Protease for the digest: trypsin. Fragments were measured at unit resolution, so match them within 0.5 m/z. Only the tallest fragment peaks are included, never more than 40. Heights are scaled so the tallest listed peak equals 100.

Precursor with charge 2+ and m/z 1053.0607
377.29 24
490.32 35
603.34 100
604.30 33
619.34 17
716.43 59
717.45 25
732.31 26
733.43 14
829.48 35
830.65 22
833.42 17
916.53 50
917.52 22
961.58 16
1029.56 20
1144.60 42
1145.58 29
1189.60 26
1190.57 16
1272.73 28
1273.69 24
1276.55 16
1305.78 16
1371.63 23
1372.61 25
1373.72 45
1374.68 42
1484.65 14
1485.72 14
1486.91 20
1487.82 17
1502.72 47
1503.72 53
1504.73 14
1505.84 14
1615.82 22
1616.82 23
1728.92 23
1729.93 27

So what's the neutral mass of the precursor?
2104.107 Da, where the mass equals 2 times (m/z − 1.00728).

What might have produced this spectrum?
1. DLQDFLTQDLSLILLDSR (99%)

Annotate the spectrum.
377.29 -> y3+, 490.32 -> y4+, 603.34 -> y5+, 604.30 -> y5+ 13C, 619.34 -> b5+, 716.43 -> y6+, 717.45 -> y6+ 13C, 732.31 -> b6+, 733.43 -> b6+ 13C, 829.48 -> y7+, 830.65 -> y7+ 13C, 833.42 -> b7+, 916.53 -> y8+, 917.52 -> y8+ 13C, 961.58 -> b8+, 1029.56 -> y9+, 1144.60 -> y10+, 1145.58 -> y10+ 13C, 1189.60 -> b10+, 1190.57 -> b10+ 13C, 1272.73 -> y11+, 1273.69 -> y11+ 13C, 1276.55 -> b11+, 1371.63 -> b12-H2O+, 1372.61 -> b12-NH3+, 1373.72 -> y12+, 1374.68 -> y12+ 13C, 1484.65 -> b13-H2O+, 1485.72 -> b13-NH3+, 1486.91 -> y13+, 1487.82 -> y13+ 13C, 1502.72 -> b13+, 1503.72 -> b13+ 13C, 1615.82 -> b14+, 1728.92 -> b15+, 1729.93 -> b15+ 13C